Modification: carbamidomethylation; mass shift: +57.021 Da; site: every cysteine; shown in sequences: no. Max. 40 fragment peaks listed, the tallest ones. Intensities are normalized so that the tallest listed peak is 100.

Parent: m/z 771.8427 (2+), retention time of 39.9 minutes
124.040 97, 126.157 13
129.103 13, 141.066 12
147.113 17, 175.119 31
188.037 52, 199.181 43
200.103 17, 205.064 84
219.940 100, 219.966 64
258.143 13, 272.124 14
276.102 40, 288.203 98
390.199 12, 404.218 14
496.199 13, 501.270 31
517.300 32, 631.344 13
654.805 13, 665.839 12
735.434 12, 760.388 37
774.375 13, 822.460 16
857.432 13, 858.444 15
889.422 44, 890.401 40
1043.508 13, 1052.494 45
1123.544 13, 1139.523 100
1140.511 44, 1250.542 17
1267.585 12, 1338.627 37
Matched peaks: {"y1 +K": 147.113, "y3 +QE": 404.218, "y4 +L": 517.300, "y5 +N": 631.344, "y6 +E": 760.388, "y7 +E": 889.422, "y8 +Y": 1052.494, "y9 +S": 1139.523, "y10 +Q": 1267.585, "y11 +A": 1338.627, "b2 +GM(ox)": 205.064, "b3 +A": 276.102, "y1-H2O": 129.103, "y2-H2O": 258.143, "y10-NH3": 1250.542, "b2-CH4SO": 141.066}
Peptide: GM(ox)AQSYEENLQEK
Estimated probability: 99%
Precursor neutral mass: 1541.671 Da
Residues the ladder does not order: G1-M2, Q11-E12

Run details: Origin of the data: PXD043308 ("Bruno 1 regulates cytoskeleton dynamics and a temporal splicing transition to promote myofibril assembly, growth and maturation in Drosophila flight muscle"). Species of origin: Drosophila melanogaster. The protease used was trypsin. Instrument = Q Exactive HF; fragmentation = HCD.